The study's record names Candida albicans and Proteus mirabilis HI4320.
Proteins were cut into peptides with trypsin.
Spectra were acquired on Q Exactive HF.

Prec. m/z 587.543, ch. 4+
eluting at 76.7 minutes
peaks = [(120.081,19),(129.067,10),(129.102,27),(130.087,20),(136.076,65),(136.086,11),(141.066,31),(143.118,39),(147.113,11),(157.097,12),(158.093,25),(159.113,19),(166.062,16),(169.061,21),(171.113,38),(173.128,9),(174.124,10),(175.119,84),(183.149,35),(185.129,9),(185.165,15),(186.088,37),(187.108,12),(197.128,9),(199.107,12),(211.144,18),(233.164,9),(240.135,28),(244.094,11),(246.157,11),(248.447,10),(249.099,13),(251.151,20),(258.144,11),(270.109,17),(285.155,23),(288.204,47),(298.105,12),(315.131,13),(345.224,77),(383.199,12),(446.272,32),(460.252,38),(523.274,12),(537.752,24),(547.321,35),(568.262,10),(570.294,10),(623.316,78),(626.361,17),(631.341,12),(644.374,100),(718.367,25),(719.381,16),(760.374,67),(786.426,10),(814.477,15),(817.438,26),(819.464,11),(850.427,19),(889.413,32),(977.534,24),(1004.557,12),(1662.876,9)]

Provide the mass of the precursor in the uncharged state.
Neutral mass = 4 × (m/z − 1.00728) = 2346.143 Da.

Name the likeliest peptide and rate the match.
ANELM[Oxidation]AHSYSHLYGIPTTGLR
P(correct): 0.99

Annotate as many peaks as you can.
- Y immonium, 136.076
- a2, 158.093
- b2-NH3, 169.061
- y1, 175.119
- b2, 186.088
- y2, 288.204
- b3-NH3, 298.105
- b3, 315.131
- y3, 345.224
- y4, 446.272
- y5, 547.321
- y6-H2O, 626.361
- y6, 644.374
- y8, 814.477
- y9, 977.534

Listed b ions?
b2 and b3.

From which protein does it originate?
Nucleotide sugar epimerase (wbnF, B4F144, Proteus mirabilis), residues 158 to 178.